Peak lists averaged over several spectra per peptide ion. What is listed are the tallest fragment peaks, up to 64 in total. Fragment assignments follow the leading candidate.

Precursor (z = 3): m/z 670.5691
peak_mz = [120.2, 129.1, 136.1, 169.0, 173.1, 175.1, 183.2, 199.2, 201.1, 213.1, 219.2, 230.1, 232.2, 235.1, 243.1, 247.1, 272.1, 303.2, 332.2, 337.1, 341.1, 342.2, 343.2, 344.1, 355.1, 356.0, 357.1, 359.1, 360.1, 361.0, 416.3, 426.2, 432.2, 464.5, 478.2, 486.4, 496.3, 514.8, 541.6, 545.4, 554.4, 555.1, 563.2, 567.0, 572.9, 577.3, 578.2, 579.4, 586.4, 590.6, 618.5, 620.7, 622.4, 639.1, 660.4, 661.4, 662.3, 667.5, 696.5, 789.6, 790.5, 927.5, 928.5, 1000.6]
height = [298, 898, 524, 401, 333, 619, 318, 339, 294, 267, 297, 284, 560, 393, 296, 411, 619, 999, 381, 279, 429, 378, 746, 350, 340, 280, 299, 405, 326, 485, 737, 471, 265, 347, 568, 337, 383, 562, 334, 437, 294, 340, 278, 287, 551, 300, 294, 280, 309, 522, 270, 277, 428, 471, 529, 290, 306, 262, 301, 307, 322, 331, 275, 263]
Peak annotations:
- 303.2: y3
- 416.3: y4
- 175.1: y1
- 478.2: b4
- 232.2: y2
- 660.4: y6
- 545.4: y5
- 235.1: b2
- 332.2: b3-H2O
- 661.4: y6 isotope
Peptide call: HPDQLS[Phospho]ES[Phospho]S[Phospho]EDELAGR, probability 99%
Matched intensity: 22%
Order not fixed by the main ion series: H1-P2, D3-Q4, L5-E10

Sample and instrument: Sample species: Zea mays. Fragmentation technique: HCD. MS2 resolution: low (0.5 m/z tolerance).